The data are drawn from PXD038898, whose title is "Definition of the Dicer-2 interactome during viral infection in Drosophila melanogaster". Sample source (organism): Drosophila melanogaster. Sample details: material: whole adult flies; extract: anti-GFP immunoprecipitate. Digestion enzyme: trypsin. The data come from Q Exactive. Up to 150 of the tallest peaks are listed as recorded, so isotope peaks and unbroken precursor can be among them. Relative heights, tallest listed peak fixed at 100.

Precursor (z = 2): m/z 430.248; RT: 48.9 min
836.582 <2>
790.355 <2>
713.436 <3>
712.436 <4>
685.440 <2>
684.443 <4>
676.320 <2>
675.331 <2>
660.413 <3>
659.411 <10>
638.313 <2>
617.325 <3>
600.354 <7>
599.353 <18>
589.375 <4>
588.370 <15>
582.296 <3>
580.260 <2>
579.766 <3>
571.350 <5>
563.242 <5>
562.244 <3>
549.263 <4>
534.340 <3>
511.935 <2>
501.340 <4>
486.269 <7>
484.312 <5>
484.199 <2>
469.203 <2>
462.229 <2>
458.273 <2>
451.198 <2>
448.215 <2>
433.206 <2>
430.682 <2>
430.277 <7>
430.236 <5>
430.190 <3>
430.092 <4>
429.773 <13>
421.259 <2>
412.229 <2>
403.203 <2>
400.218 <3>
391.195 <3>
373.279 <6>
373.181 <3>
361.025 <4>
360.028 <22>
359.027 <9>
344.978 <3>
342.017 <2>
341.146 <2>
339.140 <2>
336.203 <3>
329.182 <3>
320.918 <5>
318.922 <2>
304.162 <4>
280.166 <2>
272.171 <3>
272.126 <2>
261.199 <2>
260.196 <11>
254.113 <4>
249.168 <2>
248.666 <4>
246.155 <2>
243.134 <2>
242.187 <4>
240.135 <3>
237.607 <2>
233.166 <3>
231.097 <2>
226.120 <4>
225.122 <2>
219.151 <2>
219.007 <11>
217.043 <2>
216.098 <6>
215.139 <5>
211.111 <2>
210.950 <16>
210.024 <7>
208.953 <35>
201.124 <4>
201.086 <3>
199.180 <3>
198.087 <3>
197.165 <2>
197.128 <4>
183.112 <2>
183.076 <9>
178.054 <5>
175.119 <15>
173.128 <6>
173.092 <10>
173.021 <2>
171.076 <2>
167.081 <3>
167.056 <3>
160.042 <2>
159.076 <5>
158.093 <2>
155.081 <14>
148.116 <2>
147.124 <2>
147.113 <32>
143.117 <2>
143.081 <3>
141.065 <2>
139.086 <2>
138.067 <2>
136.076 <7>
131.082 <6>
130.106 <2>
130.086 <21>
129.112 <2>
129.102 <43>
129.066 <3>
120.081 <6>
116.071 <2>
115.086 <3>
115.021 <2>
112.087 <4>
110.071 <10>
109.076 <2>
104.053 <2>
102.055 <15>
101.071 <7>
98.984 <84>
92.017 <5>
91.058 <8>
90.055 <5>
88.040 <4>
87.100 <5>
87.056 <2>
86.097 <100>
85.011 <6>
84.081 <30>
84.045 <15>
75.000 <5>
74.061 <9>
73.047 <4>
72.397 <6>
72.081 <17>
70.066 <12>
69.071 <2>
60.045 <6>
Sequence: EAASQLLK (0.99)
Mods: none
Molecular formula: C37H66N10O13
Calculated mass: 858.4811 Da
Matched intensity: 39%
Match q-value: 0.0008
Protein match: Mediator of RNA polymerase II transcription subunit 24 (MED24, Q9VSF2)
Residues: 394-401
Fragment matches:
| m/z | ion |
|---|---|
| 147.113 | y1+ |
| 260.196 | y2+ |
| 373.279 | y3+ |
| 501.340 | y4+ |
| 588.370 | y5+ |
| 659.411 | y6+ |
| 201.086 | b2+ |
| 272.126 | b3+ |
| 129.102 | y1-H2O+ |
| 130.086 | y1-NH3+ |
| 242.187 | y2-H2O+ |
| 484.312 | y4-NH3+ |
| 571.350 | y5-NH3+ |
| 712.436 | y7-H2O+ |
| 183.076 | b2-H2O+ |
| 254.113 | b3-H2O+ |
| 341.146 | b4-H2O+ |
| 469.203 | b5-H2O+ |
| 102.055 | a1+ |
| 173.092 | a2+ |
| 329.182 | int. SQL |
| 400.218 | int. ASQL |
| 60.045 | imm S |
| 84.045 | imm E-H2O |
| 84.081 | imm K-NH3 |
| 86.097 | imm L/I |
| 101.071 | imm Q |
| 87.100 | imm L/I isotope |
| 130.106 | y1-H2O+ isotope |
| 148.116 | y1+ isotope |
| 261.199 | y2+ isotope |
| 589.375 | y5+ isotope |
| 660.413 | y6+ isotope |
| 713.436 | y7-H2O+ isotope |